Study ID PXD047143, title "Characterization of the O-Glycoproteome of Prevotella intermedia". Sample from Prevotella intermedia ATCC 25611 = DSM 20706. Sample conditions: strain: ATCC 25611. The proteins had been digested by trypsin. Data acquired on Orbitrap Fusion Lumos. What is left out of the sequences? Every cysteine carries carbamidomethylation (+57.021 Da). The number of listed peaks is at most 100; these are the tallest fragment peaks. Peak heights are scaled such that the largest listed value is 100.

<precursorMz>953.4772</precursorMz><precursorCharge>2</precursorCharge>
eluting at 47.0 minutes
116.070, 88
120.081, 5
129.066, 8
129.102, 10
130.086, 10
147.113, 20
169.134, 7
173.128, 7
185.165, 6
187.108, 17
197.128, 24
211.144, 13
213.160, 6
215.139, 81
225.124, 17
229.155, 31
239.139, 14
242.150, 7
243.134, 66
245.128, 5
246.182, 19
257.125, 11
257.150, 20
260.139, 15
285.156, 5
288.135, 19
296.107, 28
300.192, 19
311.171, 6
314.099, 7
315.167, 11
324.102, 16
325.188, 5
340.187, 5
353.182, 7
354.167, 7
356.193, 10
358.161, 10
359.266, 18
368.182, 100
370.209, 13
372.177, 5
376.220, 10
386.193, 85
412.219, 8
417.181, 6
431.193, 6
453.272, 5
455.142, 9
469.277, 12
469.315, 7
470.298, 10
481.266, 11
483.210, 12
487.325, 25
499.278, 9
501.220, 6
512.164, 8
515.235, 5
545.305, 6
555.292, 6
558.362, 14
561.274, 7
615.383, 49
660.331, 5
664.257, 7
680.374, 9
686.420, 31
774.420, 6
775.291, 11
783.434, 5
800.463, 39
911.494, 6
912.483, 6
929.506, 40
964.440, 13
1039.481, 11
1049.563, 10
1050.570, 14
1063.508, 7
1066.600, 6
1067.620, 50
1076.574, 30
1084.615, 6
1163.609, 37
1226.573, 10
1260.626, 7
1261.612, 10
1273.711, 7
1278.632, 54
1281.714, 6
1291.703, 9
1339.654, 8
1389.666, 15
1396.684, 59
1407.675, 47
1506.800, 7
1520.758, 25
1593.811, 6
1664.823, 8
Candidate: EIE[+14.0157]LEDSFENAGAQLVK (50%) or E[+14.0157]IELEDSFENAGAQLVK (40%)
Assigned peaks (first sequence):
imm. F	120.081
internal AG	129.066
y(1)-H2O	129.102
y(1)-NH3	130.086
y(1)	147.113
internal LV-CO	185.165
internal LV	213.160
a(2)	215.139
b(2)-H2O	225.124
y(2)-NH3	229.155
internal IE[+14.0157]-H2O	239.139
internal QL	242.150
b(2)	243.134
y(2)	246.182
internal GAQ	257.125
internal IE[+14.0157]	257.150
internal LED	358.161
y(3)	359.266
b(3)-H2O	368.182
internal GAQL	370.209
b(3)	386.193
y(4)-H2O	469.315
y(4)-NH3	470.298
b(4)-H2O	481.266
y(4)	487.325
b(4)	499.278
internal E[+14.0157]LED	501.220
y(5)	558.362
y(6)	615.383
y(7)	686.420
y(8)-NH3	783.434
y(8)	800.463
y(9)-H2O	911.494
y(9)-NH3	912.483
y(9)	929.506
y(10)	1076.574
y(11)	1163.609
y(12)-H2O	1260.626
y(12)-NH3	1261.612
y(12)	1278.632
y(13)-H2O	1389.666
y(13)	1407.675
y(14)	1520.758